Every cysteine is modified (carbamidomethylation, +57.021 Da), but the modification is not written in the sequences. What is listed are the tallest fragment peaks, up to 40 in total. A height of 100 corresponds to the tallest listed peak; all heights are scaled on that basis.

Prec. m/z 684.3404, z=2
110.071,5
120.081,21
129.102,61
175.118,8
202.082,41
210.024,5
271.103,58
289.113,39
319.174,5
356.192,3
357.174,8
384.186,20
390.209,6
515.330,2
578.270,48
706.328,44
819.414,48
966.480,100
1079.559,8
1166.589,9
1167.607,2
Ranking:
#1 SNSIFLQGMAGSR (99%)
Modifications: none; Monoisotopic mass: 1366.6663 Da; Precursor error: -0.1 ppm; Cleavages seen: 9 of 12; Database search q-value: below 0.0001; From protein: Phosphoribosylformylglycinamidine synthase (purL, Q88P16); Location: 1181-1193; Residues the ladder does not order: S1-N2, G8-M9, G11-S12
Fragment annotation:
110.071,5 <?>
120.081,21 <imm(F)>
129.102,61 <?>
175.118,8 <y1>
202.082,41 <b2>
210.024,5 <?>
271.103,58 <b3-H2O>
289.113,39 <b3>
319.174,5 <y3>
356.192,3 <?>
357.174,8 <?>
384.186,20 <b4-H2O>
390.209,6 <y4>
515.330,2 <?>
578.270,48 <y6>
706.328,44 <y7>
819.414,48 <y8>
966.480,100 <y9>
1079.559,8 <y10>
1166.589,9 <y11>
1167.607,2 <?>

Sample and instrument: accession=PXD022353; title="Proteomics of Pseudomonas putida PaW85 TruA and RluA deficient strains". The sample was taken from Pseudomonas putida KT2440. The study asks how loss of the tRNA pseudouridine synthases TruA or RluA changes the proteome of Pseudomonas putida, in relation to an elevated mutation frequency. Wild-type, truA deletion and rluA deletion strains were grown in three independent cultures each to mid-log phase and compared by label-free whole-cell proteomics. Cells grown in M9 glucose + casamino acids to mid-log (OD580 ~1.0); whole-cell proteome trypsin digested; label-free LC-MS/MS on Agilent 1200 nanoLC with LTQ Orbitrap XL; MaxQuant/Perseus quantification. Sample details: strain: PaW85 (KT2440 isogenic); material: whole cells; genotype: truA deletion; medium: M9 glucose + casamino acids; time: mid-log phase. Proteins were cut into peptides with trypsin. Note that the instrument was LTQ Orbitrap XL.